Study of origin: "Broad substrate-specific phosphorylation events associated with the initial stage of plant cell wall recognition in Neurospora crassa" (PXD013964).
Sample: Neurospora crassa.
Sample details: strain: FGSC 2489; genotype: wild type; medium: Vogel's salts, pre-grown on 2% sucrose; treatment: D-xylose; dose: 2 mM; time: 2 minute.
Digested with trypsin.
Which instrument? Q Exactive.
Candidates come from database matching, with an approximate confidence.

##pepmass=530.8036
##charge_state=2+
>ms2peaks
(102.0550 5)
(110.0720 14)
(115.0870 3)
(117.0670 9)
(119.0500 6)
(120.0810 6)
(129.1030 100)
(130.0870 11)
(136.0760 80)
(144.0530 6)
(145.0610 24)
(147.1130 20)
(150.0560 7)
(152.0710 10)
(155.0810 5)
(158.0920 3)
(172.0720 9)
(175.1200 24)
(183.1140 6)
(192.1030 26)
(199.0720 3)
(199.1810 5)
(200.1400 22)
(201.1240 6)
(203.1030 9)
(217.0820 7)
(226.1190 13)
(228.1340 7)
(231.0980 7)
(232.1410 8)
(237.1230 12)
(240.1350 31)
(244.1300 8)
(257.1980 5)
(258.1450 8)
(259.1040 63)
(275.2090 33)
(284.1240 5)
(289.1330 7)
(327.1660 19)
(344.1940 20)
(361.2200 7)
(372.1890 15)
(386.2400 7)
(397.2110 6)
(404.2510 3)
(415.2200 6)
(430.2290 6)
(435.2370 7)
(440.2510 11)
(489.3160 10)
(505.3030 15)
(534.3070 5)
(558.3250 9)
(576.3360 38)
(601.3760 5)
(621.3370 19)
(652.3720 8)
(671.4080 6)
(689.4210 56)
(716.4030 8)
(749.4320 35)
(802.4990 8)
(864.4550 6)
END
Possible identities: {"SGNIIATEKK": 0.99}
PTMs: none; Calculated monoisotopic mass: 1059.5924 Da; Matched intensity: 47%; Backbone bonds with an ion: 8 of 9; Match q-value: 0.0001; Organism: Neurospora crassa
Fragment annotation:
102.06: Imm-E
117.07: a2
129.10: y1-H2O
130.09: y1-NH3
145.06: b2
147.11: y1
257.20: y2-H2O
259.10: b3
275.21: y2
344.19: a4
372.19: b4
386.24: y3-H2O
404.25: y3
415.22: int IATE
430.23: int ATEK
505.30: y4
558.33: y5-H2O
576.34: y5
671.41: y6-H2O
689.42: y6
802.50: y7